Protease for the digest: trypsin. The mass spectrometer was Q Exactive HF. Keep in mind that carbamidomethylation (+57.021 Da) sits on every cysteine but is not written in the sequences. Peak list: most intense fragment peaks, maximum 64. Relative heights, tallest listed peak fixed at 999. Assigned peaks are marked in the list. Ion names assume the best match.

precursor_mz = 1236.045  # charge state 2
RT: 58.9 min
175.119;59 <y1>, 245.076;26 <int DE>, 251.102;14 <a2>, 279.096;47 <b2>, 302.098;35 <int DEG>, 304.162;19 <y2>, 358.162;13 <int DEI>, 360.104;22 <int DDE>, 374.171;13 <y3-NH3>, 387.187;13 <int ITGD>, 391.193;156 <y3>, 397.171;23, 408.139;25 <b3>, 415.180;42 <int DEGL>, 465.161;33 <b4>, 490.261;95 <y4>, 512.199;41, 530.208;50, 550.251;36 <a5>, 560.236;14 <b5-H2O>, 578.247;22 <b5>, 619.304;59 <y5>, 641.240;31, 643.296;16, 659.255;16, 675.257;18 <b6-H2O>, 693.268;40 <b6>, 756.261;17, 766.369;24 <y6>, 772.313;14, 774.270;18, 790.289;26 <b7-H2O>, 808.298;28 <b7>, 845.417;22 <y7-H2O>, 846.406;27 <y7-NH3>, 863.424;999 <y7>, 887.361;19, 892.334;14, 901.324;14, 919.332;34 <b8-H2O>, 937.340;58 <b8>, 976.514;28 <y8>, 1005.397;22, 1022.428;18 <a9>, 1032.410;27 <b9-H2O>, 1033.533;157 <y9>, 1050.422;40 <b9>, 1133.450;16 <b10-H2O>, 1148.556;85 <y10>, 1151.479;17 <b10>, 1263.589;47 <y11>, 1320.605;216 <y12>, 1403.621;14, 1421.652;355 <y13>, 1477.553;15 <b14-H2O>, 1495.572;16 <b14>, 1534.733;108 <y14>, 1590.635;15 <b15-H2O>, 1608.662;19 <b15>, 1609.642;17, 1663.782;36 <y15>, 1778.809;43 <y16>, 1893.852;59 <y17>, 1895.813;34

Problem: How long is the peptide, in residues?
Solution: A total of 22 residues.

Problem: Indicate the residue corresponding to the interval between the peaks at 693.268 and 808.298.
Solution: Peak-to-peak difference 115.030; matches aspartate (D), residue mass 115.027.

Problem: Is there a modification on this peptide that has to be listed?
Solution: Negative.

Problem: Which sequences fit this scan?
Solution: YDEGLDDEITGDDGIPFEVSER, 99%

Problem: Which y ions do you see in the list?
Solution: y1, y2, y3, y4, y5, y6, y7, y8, y9, y10, y11, y12, y13, y14, y15, y16 and y17.

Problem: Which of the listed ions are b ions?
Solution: b2, b3, b4, b5, b6, b7, b8, b9, b10, b14 and b15.

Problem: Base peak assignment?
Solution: Peak at m/z 863.424, assigned y7: the last 7 residues (PFEVSER), charge 1+.

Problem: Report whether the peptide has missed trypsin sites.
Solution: No missed sites.